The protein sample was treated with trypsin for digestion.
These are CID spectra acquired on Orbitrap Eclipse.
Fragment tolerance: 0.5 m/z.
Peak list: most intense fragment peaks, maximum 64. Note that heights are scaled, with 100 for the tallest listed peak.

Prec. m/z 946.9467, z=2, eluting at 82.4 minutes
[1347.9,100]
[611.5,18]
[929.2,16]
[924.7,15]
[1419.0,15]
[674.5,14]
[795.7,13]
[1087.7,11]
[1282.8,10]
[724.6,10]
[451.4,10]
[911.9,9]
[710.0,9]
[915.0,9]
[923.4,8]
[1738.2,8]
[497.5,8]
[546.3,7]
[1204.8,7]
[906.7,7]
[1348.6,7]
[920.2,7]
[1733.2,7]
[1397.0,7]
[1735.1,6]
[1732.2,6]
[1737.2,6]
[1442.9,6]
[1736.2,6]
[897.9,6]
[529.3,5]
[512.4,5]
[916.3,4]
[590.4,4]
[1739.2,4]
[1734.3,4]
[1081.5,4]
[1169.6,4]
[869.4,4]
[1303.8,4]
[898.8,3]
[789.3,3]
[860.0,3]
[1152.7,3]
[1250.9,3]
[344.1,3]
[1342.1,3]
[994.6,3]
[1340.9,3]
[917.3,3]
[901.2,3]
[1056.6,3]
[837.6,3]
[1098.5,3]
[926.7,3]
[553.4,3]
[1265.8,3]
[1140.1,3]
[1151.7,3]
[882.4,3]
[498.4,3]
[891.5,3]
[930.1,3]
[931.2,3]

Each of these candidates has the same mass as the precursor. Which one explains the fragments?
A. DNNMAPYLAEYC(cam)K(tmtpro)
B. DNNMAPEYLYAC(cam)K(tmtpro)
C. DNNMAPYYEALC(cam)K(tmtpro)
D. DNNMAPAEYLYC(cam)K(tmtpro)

Answer: C, DNNMAPYYEALC(cam)K(tmtpro).

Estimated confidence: near certain, 99%
Matched peaks: y1 at 451.4; b5-17 at 529.3; b5 at 546.3; y2 at 611.5; y8^2+ at 674.5; y9^2+ at 710.0; y3 at 724.6; b7-17 at 789.3; y4 at 795.7; y5-18 at 906.7; y5 at 924.7; b9-17 at 1081.5; y6 at 1087.7; b9 at 1098.5; b10-18 at 1151.7; b10-17 at 1152.7; b10 at 1169.6; y7 at 1250.9; b11-17 at 1265.8; b11 at 1282.8; y8 at 1347.9; y9 at 1419.0; b12 at 1442.9